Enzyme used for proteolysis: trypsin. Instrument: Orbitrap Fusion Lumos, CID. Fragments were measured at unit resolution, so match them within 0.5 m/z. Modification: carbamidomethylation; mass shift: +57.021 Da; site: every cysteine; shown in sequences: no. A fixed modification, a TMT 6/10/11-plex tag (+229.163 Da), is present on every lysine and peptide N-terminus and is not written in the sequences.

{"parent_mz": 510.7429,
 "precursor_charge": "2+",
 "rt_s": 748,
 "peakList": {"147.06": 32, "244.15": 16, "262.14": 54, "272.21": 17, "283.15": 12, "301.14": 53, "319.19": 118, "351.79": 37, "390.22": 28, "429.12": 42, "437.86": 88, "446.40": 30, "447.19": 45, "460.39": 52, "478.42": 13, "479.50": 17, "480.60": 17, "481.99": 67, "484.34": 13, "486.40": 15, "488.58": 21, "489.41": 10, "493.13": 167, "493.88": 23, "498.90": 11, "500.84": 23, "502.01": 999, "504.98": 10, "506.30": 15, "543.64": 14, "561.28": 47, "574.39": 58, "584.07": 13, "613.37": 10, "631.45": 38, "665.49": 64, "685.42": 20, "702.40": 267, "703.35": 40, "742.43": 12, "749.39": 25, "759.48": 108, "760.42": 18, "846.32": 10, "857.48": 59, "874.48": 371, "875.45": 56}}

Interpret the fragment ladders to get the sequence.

The neutral mass calculated from the precursor m/z 510.7429 and charge 2+ is 1019.471 Da.

y ions in order from the C-terminus, measured from water plus a proton (19.018):
y1 147.06: +128.04 = Q
y2 262.14: +115.08 = D
y3 319.19: +57.05 = G
y4 390.22: +71.03 = A
y5 447.19: +56.97 = G
y6 561.28: +114.09 = N
Difference between MH+ and the last y ion: 459.20 = perhaps D + D, or E + T, or M + V, after taking off the terminal +229.16 (order unknown)

The b ions, taken from the N-terminus, build up from a proton (1.007):
b2 460.39: +459.38 = perhaps D + D, or E + T, or M + V, after taking off the terminal +229.16 (order unknown)
b3 574.39: +114.00 = N
b4 631.45: +57.06 = G
b5 702.40: +70.95 = A
b6 759.48: +57.08 = G
b7 874.48: +115.00 = D
Between the last b ion and the whole peptide (MH+ - H2O): 127.99 = Q

These singly charged ions give only part of the sequence: [459.38 Da]NGAGDQ.

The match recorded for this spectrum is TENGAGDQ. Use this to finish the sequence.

The gap of 459.38 is [TMT6plex]-TE, calculated 459.253.
Whole peptide: calculated 1019.472 Da, measured 1019.471.

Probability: 99%
Fragment ions:
- 147.06: y1
- 262.14: y2
- 301.14: y3-H2O
- 319.19: y3
- 390.22: y4
- 447.19: y5
- 460.39: b2
- 502.01: precursor-H2O++
- 561.28: y6
- 574.39: b3
- 631.45: b4
- 685.42: b5-NH3
- 702.40: b5
- 703.35: b5 iso1
- 759.48: b6
- 760.42: b6 iso1
- 857.48: b7-NH3
- 874.48: b7
- 875.45: b7 iso1